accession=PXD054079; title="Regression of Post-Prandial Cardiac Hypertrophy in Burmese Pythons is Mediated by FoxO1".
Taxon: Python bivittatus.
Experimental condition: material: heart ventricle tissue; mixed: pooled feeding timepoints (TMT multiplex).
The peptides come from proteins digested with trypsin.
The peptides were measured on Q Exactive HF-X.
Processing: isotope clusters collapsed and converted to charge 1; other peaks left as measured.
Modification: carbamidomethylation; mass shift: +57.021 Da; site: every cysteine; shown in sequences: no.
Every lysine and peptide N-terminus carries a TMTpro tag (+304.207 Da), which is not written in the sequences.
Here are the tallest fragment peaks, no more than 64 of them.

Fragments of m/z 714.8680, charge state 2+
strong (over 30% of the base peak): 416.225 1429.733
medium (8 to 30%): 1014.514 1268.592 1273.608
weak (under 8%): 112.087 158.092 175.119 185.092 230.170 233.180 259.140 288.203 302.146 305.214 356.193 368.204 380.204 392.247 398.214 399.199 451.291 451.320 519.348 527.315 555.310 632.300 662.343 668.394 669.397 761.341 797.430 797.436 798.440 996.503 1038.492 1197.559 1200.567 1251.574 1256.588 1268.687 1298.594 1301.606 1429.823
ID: SYIETDPSGR
Estimated probability: 0.99
Chemical formula: C55[13C]7H98N14[15N]2O22
Cleavages seen: 6 of 9
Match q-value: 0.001
Organism: Python bivittatus
Measured neutral mass: 1427.721 Da
Order taken from the database: T5-D6, P7-G9
Peak assignments: 112.087 (R-NH3 immonium), 158.092 (y1-NH3), 175.119 (y1), 185.092 (internal PS), 302.146 (y3-NH3), 305.214 (cleaved tag), 392.247 (b1), 398.214 (y4-H2O), 399.199 (y4-NH3), 416.225 (y4), 527.315 (a2), 555.310 (b2), 632.300 (y6), 668.394 (b3), 761.341 (y7), 797.436 (b4)